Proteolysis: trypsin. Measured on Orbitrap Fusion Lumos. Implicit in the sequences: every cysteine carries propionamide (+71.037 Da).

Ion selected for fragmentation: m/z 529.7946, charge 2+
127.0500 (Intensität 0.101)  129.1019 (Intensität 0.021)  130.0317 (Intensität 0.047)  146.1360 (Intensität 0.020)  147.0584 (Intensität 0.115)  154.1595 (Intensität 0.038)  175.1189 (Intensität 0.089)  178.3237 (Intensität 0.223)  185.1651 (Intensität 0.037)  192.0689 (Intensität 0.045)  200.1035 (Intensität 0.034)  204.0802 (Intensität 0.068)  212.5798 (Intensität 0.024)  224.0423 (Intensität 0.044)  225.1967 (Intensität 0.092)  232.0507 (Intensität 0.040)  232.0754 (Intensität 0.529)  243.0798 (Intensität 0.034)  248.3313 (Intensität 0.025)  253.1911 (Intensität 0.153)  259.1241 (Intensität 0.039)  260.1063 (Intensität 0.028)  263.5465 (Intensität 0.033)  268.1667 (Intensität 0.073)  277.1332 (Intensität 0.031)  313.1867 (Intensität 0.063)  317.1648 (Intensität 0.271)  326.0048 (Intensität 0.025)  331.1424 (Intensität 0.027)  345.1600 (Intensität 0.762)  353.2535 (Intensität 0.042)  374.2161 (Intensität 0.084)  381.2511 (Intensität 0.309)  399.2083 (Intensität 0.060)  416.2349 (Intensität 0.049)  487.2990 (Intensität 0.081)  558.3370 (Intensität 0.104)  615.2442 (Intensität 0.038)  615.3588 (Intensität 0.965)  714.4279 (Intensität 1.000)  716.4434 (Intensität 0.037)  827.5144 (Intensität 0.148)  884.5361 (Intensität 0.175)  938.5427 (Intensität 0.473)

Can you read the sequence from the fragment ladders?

Precursor at m/z 529.7946 and 2+, hence neutral mass 1057.575 Da.

The y ions, taken from the C-terminus, build up from water plus a proton (19.018):
y1 175.1189: +156.1011 = R
y3 374.2161: +199.0972 = possibly A + Q (order not shown)
y4 487.2990: +113.0829 = L/I
y5 558.3370: +71.0380 = A
y6 615.3588: +57.0218 = G
y7 714.4279: +99.0691 = V
y8 827.5144: +113.0865 = L/I
y9 884.5361: +57.0217 = G
From the last y ion up to MH+: 174.05 = C(+71.04)

b fragments, read from the N-terminus, starting with one proton (1.007):
b2 232.0754: +231.0681 = possibly C(+71.04) + G (order not shown)
b3 345.1600: +113.0846 = L/I

That gives CGLVGAL[199.0972 Da]R; these steps do not settle the rest. Read L as L or I.

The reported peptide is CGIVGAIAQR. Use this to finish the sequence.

- AQ: calculated 199.096, observed 199.0972
The whole peptide comes to 1057.570 Da, against 1057.575 measured.

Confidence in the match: confident
Marked peaks: [(175.1189, "y1"), (374.2161, "y3"), (487.2990, "y4"), (558.3370, "y5"), (615.3588, "y6"), (714.4279, "y7"), (827.5144, "y8"), (884.5361, "y9"), (232.0754, "b2"), (345.1600, "b3"), (147.0584, "a1"), (204.0802, "a2"), (317.1648, "a3"), (200.1035, "internal AQ"), (313.1867, "internal IAQ")]